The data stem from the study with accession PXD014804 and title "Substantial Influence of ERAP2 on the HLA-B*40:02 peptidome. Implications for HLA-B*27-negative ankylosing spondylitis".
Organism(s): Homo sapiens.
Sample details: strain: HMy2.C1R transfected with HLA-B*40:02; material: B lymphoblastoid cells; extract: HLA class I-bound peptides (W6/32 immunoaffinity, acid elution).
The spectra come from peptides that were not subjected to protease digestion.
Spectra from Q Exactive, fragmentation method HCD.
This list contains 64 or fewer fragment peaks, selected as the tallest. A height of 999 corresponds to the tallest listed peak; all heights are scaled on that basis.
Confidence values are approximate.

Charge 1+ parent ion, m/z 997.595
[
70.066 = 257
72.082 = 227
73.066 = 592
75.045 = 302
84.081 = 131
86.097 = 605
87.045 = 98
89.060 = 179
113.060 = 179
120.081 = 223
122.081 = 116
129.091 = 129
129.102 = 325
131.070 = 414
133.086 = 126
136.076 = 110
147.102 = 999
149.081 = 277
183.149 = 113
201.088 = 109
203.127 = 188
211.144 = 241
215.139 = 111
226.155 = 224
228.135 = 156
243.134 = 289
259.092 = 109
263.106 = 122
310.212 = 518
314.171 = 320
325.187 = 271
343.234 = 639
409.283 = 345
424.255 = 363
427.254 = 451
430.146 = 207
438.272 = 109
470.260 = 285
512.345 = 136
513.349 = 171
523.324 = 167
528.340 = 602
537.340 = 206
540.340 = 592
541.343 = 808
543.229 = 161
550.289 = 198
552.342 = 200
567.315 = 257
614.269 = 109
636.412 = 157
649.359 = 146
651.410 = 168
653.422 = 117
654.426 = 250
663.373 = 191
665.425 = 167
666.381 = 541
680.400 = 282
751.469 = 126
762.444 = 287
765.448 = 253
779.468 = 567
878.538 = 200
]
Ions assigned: 70.066 is P immonium, 72.082 is V immonium, 86.097 is L/I immonium, 215.139 is a2, 243.134 is b2, 310.212 is PLV internal, 325.187 is INP internal, 409.283 is PLVV internal, 424.255 is NPLV internal, 438.272 is INPL internal, 470.260 is b4, 528.340 is y5, 550.289 is b5-NH3, 567.315 is b5, 663.373 is b6-NH3, 680.400 is b6, 751.469 is a7, 762.444 is b7-NH3, 779.468 is b7, 878.538 is b8
Top hit: LEINPLVVT
Probability correct: 99%
Alternative assignments: none close
Mods: none
Molecular formula: C46H80N10O14
Monoisotopic mass: 996.5855 Da
Bonds covered: 6 of 8
Protein: ATP-citrate synthase (ACLY, P53396)
Protein positions: 200-208
Residues whose order the peaks leave open: L1-E2, I3-N4